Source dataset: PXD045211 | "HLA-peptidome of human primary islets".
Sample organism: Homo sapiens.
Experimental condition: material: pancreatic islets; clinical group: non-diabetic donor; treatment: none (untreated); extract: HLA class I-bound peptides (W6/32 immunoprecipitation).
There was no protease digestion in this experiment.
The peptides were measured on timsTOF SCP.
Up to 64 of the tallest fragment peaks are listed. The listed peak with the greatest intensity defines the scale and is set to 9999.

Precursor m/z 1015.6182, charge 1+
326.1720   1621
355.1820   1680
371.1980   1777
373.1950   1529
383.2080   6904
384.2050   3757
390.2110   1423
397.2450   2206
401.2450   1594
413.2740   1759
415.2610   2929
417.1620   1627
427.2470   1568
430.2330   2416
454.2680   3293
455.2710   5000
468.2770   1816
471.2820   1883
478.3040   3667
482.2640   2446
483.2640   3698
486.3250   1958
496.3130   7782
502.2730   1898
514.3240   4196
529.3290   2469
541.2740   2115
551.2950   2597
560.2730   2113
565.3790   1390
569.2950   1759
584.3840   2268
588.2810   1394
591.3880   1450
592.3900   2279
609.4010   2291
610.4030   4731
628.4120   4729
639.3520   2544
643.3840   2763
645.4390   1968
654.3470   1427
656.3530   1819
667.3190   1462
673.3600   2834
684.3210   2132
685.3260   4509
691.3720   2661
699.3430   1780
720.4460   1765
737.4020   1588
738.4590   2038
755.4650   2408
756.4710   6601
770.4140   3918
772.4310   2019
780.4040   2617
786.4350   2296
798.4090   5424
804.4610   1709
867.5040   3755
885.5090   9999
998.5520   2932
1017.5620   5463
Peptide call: VLISTLQEL 90%
PTMs: none
Molecular formula: C46H82N10O15
Precursor mass error: +14.6 ppm
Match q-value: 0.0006
Residues the ladder does not order: V1-S4, L6-Q7, E8-L9
Peaks accounted for:
y3-H2O+	371.20
b4+	413.27
a5+	486.33
b5-H2O+	496.31
y4+	502.27
b5+	514.32
b6-H2O+	609.40
y6-NH3+	673.36
b7-NH3+	738.46
b7+	755.47
y7-NH3+	786.44
b8-NH3+	867.50
parent-NH3+	998.55